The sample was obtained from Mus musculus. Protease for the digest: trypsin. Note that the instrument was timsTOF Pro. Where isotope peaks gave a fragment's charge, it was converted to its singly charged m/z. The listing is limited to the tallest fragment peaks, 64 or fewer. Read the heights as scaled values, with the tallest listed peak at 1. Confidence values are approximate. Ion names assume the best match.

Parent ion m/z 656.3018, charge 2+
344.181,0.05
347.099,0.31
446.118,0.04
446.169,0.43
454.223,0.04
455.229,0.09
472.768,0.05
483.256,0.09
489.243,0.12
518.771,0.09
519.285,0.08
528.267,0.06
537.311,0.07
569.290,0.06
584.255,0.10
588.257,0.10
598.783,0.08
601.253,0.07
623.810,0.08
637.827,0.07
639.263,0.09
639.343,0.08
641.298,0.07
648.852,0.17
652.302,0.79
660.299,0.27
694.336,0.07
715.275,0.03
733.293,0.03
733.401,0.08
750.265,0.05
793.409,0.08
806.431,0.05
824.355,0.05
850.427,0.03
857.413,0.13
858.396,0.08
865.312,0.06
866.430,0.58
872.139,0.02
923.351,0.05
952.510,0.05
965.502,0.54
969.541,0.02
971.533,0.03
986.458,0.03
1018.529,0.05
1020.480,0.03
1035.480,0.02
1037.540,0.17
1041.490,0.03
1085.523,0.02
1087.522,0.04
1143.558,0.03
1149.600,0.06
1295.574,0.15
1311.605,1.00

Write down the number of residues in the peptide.
10 residues long.

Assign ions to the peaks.
489.243 [y4], 652.302 [y5], 866.430 [y6], 965.502 [y7], 483.256 [y7 2+], 518.771 [y8 2+], 598.783 [y9 2+], 347.099 [b3], 446.169 [b4], 660.299 [b5], 1018.529 [y8-H2O]

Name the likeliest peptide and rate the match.
DC[Carbamidomethyl]AVK[hydroxyisobutyryl]YAENR
Est. probability: 90%

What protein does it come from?
Short-chain specific acyl-CoA dehydrogenase, mitochondrial (Acads, Q07417), residues 288 to 297.

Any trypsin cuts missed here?
There are none.

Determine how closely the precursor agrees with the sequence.
Calculated m/z 656.3035 implies an error of -2.6 ppm.